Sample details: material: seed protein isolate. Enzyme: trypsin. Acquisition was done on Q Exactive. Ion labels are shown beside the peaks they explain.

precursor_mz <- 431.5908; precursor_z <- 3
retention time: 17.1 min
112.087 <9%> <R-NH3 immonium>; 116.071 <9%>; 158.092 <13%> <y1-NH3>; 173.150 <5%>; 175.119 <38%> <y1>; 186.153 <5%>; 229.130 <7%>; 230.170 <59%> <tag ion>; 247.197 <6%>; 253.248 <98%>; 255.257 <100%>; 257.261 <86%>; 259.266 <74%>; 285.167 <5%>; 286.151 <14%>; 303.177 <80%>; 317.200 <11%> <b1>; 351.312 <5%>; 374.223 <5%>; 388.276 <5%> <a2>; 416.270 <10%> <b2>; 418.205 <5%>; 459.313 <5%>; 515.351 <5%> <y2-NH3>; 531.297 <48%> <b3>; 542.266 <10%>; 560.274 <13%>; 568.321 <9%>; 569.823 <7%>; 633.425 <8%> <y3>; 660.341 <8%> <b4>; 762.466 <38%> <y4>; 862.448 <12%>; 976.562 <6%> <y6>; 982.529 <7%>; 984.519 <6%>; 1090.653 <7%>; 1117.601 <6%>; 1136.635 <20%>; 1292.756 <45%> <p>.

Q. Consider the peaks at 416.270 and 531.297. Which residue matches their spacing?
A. For a gap of 115.027, the match is aspartate (D), with residue mass 115.027.

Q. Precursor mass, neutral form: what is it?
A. Subtract 1.00728 from the m/z and multiply the result by 3: 1291.751 Da.

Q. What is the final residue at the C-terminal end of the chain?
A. Arginine, symbol R.

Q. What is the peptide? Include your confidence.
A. (tmt)-SVDETK(tmt)R
Reliability: near certain, 98%

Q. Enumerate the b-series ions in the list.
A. b1, b2, b3 and b4.

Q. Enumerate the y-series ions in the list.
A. y1, y3, y4 and y6.

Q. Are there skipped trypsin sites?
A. Yes; the enzyme missed 1, after K6.

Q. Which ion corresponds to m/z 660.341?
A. At m/z 660.341 the ion is b4, which denotes the first 4 residues (SVDE), charge 1+.